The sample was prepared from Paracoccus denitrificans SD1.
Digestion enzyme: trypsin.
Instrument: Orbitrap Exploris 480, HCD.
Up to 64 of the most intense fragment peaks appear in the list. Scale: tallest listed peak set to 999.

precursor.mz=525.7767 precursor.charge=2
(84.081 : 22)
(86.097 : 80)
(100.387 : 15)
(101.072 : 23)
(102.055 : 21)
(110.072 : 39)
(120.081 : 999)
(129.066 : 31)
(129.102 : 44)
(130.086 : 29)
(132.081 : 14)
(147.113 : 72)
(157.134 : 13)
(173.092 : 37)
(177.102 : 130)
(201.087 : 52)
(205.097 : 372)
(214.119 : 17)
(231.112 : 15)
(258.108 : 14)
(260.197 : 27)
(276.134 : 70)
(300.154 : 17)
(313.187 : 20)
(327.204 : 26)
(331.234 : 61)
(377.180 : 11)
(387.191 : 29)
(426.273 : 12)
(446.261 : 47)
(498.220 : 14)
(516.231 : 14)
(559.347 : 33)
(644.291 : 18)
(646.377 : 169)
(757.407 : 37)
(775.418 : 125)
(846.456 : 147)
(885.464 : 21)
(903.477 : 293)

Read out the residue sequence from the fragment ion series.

Charge 2+ and m/z 525.7767 put the neutral mass of the precursor at 1049.539 Da.

y series, read from the C-terminus, starting from water plus a proton (19.018):
y1 147.113: +128.095 = K
y2 260.197: +113.084 = L/I
y3 331.234: +71.037 = A
y4 446.261: +115.027 = D
y5 559.347: +113.086 = L/I
y6 646.377: +87.030 = S
y7 775.418: +129.041 = E
y8 846.456: +71.038 = A
y9 903.477: +57.021 = G
Delta mass, final y ion to intact peptide (MH+): 147.07 = F

With a proton (1.007) as the starting point, the b ladder from the N-terminus reads:
b2 205.097: +204.090 = a mass that would fit F + G
b3 276.134: +71.037 = A

The match is the peptide FGAESLDALK. Its calculated mass is 1049.539 Da. Telling L from I takes more than these masses.

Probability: 99%
What each peak is: imm. K-17 = 84.081, imm. L/I = 86.097, int GA-28 = 101.072, imm. E = 102.055, imm. F = 120.081, int GA = 129.066, y1-18 = 129.102, y1-17 = 130.086, y1 = 147.113, int AE-28 = 173.092, a2 = 177.102, int AE = 201.087, b2 = 205.097, int GAE = 258.108, y2 = 260.197, b3 = 276.134, int LDA = 300.154, y3 = 331.234, y4 = 446.261, y5 = 559.347, y6 = 646.377, y7-18 = 757.407, y7 = 775.418, y8 = 846.456, y9-18 = 885.464, y9 = 903.477